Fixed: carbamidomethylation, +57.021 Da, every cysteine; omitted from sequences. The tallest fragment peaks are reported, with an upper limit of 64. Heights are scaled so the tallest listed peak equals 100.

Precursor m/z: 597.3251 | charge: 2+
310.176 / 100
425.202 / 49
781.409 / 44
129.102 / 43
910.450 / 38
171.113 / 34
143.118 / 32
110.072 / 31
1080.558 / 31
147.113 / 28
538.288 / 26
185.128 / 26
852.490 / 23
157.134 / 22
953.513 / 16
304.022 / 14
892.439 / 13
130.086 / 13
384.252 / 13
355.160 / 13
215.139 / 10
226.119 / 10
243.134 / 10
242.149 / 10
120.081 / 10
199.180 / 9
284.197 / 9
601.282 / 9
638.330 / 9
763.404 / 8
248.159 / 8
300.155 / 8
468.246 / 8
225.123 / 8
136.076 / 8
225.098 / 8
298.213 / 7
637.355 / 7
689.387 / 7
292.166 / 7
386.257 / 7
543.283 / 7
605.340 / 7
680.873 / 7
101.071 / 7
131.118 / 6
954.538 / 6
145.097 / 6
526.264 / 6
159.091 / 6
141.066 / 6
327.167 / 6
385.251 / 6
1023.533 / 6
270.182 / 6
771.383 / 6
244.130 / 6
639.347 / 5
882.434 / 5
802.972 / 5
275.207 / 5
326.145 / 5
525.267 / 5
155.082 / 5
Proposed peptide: IGIEGSVLN(+0.98)YK
Assignment confidence: 99%
Close rivals: none
Molecular formula: C54H88N12O18
Theoretical neutral mass: 1192.6340 Da
Intensity explained: 59%
Bond coverage: 9 of 10
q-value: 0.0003
Protein match: Acetate kinase (ackA, A0AAI8MPH9)
Protein positions: 34-44
Order not fixed by the main ion series: G5-S6
Marked peaks:
310.176 / 100 y2
425.202 / 49 y3
781.409 / 44 y7
129.102 / 43 y1-H2O
910.450 / 38 y8
171.113 / 34 b2
143.118 / 32 a2
110.072 / 31 ?
1080.558 / 31 y10
147.113 / 28 y1
538.288 / 26 y4
185.128 / 26 ?
852.490 / 23 ?
157.134 / 22 ?
953.513 / 16 ?
304.022 / 14 ?
892.439 / 13 y8-H2O
130.086 / 13 y1-NH3
384.252 / 13 ?
355.160 / 13 ?
215.139 / 10 int. IE-CO
226.119 / 10 int. GSV-H2O
243.134 / 10 int. IE
242.149 / 10 ?
120.081 / 10 ?
199.180 / 9 ?
284.197 / 9 b3
601.282 / 9 ?
638.330 / 9 ?
763.404 / 8 y7-H2O
248.159 / 8 ?
300.155 / 8 int. GIE
468.246 / 8 ?
225.123 / 8 int. IE-H2O
136.076 / 8 immonium Y
225.098 / 8 ?
298.213 / 7 ?
637.355 / 7 y5
689.387 / 7 ?
292.166 / 7 y2-H2O
386.257 / 7 ?
543.283 / 7 ?
605.340 / 7 ?
680.873 / 7 ?
101.071 / 7 ?
131.118 / 6 ?
954.538 / 6 ?
145.097 / 6 ?
526.264 / 6 ?
159.091 / 6 ?
141.066 / 6 ?
327.167 / 6 ?
385.251 / 6 ?
1023.533 / 6 y9
270.182 / 6 ?
771.383 / 6 ?
244.130 / 6 int. GSV
639.347 / 5 ?
882.434 / 5 ?
802.972 / 5 ?
275.207 / 5 ?
326.145 / 5 ?
525.267 / 5 ?
155.082 / 5 ?

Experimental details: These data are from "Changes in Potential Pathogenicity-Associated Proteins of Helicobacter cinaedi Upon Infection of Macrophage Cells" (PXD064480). Sample origin: Helicobacter cinaedi CCUG 18818 = ATCC BAA-847. Protein digestion was performed with trypsin. MS/MS acquired on Q Exactive HF.